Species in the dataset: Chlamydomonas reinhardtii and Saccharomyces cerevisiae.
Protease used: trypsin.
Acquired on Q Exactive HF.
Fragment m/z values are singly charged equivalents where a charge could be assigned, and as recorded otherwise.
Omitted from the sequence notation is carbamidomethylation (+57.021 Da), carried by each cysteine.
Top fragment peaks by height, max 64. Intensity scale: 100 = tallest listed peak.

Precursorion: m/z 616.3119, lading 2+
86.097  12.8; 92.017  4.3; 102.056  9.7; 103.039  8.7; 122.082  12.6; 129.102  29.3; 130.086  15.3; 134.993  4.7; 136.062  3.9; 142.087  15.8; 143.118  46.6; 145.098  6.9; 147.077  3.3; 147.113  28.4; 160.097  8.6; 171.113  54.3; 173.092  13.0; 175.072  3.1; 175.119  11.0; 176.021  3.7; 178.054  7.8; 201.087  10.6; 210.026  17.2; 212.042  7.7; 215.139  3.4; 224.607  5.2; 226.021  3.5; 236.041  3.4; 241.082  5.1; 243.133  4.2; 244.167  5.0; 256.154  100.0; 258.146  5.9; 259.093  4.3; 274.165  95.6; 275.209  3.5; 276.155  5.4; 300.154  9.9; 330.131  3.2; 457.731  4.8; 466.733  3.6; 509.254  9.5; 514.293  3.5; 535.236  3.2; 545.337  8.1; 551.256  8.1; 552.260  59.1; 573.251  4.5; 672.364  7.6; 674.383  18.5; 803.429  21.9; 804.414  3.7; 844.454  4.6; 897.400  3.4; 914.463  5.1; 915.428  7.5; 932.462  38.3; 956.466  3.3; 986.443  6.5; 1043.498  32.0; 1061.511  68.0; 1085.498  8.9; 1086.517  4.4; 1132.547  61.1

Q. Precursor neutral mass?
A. Take the m/z, subtract 1.00728, multiply what remains by 2, and you get 1230.609 Da.

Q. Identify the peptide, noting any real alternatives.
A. VAEEEERLEK
Reliability: 99%
Alternative assignments: none in contention

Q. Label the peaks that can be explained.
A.
* 86.097 = L/I immonium
* 102.056 = E immonium
* 129.102 = y1-H2O
* 130.086 = y1-NH3
* 143.118 = a2
* 147.113 = y1
* 171.113 = b2
* 173.092 = AE-CO internal
* 201.087 = AE internal
* 215.139 = LE-CO internal
* 241.082 = EE-H2O internal
* 243.133 = LE internal
* 258.146 = y2-H2O
* 259.093 = EE internal
* 276.155 = y2
* 300.154 = b3
* 330.131 = AEE internal
* 457.731 = y7-H2O^2
* 466.733 = y7^2
* 545.337 = y4
* 674.383 = y5
* 803.429 = y6
* 914.463 = y7-H2O
* 915.428 = y7-NH3
* 932.462 = y7
* 956.466 = b8
* 1043.498 = y8-H2O
* 1061.511 = y8
* 1085.498 = b9
* 1132.547 = y9

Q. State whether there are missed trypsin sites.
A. 1, after R7.

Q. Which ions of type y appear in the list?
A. y1, y2, y4, y5, y6, y7, y8 and y9.

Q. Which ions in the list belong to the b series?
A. b2, b3, b8 and b9.